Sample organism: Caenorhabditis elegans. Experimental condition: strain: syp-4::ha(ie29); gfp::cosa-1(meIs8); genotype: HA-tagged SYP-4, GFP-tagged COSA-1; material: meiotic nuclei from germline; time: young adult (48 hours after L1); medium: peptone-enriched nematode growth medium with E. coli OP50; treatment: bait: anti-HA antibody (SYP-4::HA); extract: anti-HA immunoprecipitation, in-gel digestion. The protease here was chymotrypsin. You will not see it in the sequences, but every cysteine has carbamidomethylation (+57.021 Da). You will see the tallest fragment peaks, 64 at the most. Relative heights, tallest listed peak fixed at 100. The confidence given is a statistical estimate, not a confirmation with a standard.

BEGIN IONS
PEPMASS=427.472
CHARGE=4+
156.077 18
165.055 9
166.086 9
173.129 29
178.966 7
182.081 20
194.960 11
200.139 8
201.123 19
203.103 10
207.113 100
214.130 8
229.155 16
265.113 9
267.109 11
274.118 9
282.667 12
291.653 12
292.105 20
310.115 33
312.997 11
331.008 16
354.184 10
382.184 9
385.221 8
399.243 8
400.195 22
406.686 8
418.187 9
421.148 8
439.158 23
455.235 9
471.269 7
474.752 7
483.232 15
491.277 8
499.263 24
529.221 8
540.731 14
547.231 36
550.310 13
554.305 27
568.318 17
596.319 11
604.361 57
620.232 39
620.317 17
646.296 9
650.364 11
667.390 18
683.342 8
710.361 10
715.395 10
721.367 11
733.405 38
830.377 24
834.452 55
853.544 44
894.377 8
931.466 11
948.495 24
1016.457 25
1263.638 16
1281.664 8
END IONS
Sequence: VERNM(+15.99)INTEGRKML
Chance of being right: 99%
Lower-ranked matches: none found
Mods: oxidation on M5 | Formula: C69H123N23O23S2 | Monoisotopic mass: 1705.8604 Da | Cleavages seen: 7 of 13 | Source protein: Synaptonemal complex protein 4 (syp-4, Q9N5K3) | Protein positions: 31-44 | Protein's organism: Caenorhabditis elegans | Precursor neutral mass: 1705.859 Da | Order taken from the database: V1-R3, G10-L14
Labelled peaks: 604.36 y5, 733.41 y6, 834.45 y7, 948.50 y8, 474.75 y8^2+, 385.22 b3, 499.26 b4, 646.30 b5, 715.40 y6-H2O, 931.47 y8-NH3, 201.12 a2, 471.27 a4, 382.18 int ERN-H2O, 400.20 int ERN, 418.19 int RNM(+15.99), 547.23 int ERNM(+15.99)